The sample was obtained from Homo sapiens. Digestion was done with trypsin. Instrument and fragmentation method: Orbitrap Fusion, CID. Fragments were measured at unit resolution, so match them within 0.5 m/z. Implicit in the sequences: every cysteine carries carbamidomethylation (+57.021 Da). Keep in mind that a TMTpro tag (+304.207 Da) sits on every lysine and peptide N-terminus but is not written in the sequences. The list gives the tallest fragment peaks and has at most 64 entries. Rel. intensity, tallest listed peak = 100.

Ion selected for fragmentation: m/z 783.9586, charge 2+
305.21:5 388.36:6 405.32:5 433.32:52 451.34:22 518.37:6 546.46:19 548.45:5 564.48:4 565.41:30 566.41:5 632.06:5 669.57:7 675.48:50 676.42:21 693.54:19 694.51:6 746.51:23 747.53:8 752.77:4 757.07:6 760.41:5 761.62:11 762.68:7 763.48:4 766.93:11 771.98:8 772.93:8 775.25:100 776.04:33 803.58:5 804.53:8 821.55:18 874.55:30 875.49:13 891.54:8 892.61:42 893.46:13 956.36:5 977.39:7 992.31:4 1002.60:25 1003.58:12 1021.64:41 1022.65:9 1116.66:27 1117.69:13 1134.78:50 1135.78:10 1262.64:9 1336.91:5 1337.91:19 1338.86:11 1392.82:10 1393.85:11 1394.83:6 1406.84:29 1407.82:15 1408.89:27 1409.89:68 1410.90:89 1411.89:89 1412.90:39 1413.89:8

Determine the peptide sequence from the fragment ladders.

The precursor m/z of 783.9586 at charge 2+ translates to a neutral mass of 1565.903 Da.

From a start of water plus a proton (19.018), the y ions read from the C-terminal end:
y1 451.34: +432.32 = K(+304.21)
y2 565.41: +114.07 = N
y3 693.54: +128.13 = Q
y4 821.55: +128.01 = Q
y5 892.61: +71.06 = A
y6 1021.64: +129.03 = E
y7 1134.78: +113.14 = L/I
Beyond the last y ion, up to the whole peptide (MH+): 432.13 = Q with the terminal +304.21

b ladder (N-terminus first), start = proton (1.007):
b1 433.32: +432.31 = Q with the terminal +304.21
b2 546.46: +113.14 = L/I
b3 675.48: +129.02 = E
b4 746.51: +71.03 = A
b5 874.55: +128.04 = Q
b6 1002.60: +128.05 = Q
b7 1116.66: +114.06 = N
What remains between the final b ion and the whole peptide (MH+, less water)? 432.24 = K(+304.21)

Peptide match QIEAQQNK; calc. mass 1565.902 Da. Note that the steps do not separate L from I.

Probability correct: 99%
Interpreted peaks: 405.32 is a1 | 433.32 is b1 | 451.34 is y1 | 518.37 is a2 | 546.46 is b2 | 548.45 is y2-NH3 | 565.41 is y2 | 566.41 is y2 iso1 | 675.48 is b3 | 693.54 is y3 | 694.51 is y3 iso1 | 746.51 is b4 | 747.53 is b4 iso1 | 775.25 is parent-H2O^2+ | 803.58 is y4-H2O | 804.53 is y4-NH3 | 821.55 is y4 | 874.55 is b5 | 875.49 is b5 iso1 | 892.61 is y5 | 893.46 is y5 iso1 | 1002.60 is b6 | 1021.64 is y6 | 1022.65 is y6 iso1 | 1116.66 is b7 | 1134.78 is y7 | 1135.78 is y7 iso1